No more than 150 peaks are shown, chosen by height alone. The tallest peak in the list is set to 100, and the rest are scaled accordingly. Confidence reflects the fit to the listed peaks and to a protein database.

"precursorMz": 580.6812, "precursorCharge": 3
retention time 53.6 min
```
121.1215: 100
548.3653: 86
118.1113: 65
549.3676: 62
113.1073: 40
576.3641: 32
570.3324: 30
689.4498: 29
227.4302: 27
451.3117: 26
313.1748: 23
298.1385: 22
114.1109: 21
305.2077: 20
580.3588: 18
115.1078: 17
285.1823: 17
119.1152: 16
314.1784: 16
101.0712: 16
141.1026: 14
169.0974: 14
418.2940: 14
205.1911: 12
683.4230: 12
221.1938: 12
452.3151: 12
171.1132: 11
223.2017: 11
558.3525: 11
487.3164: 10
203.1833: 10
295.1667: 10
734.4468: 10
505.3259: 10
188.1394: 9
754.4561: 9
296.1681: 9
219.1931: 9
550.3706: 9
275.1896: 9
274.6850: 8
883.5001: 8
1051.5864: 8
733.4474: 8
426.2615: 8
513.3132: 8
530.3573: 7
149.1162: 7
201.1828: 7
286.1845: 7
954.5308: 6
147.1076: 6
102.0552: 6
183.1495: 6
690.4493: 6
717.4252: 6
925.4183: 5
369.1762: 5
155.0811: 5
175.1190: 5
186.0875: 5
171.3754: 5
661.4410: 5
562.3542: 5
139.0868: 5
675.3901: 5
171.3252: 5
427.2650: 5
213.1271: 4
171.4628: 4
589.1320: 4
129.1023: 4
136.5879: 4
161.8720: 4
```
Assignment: [+304.2054]-LSALPAEALGPLQR
P(correct): 0.99
Formula: C71[13C]7H134N21[15N]O22 | Bond coverage: 11 of 13 | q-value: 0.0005 | Order not shown by the fragments: P11-Q13
Identified fragments: 101.0712 [imm Q], 102.0552 [imm E], 113.1073 [reporter], 114.1109 [reporter], 115.1078 [reporter], 118.1113 [reporter], 119.1152 [reporter], 121.1215 [reporter], 175.1190 [y1], 298.1385 [internal PAE], 369.1762 [internal PAEA], 418.2940 [b1], 487.3164 [b2-H2O], 505.3259 [b2], 513.3132 [y4], 548.3653 [a3], 549.3676 [a3 13C], 550.3706 [a3 13C2], 558.3525 [b3-H2O], 570.3324 [y5], 576.3641 [b3], 683.4230 [y6], 689.4498 [b4], 690.4493 [b4 13C], 754.4561 [y7], 883.5001 [y8], 954.5308 [y9], 1051.5864 [y10]

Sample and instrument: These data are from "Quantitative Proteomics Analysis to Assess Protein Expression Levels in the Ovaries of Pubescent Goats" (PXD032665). This sample is of Capra hircus origin. Recorded for this sample: strain: Anhui white goat; material: ovary; itraq mix: prepubertal and pubertal ovaries. Digest: trypsin. Measured on Q Exactive HF.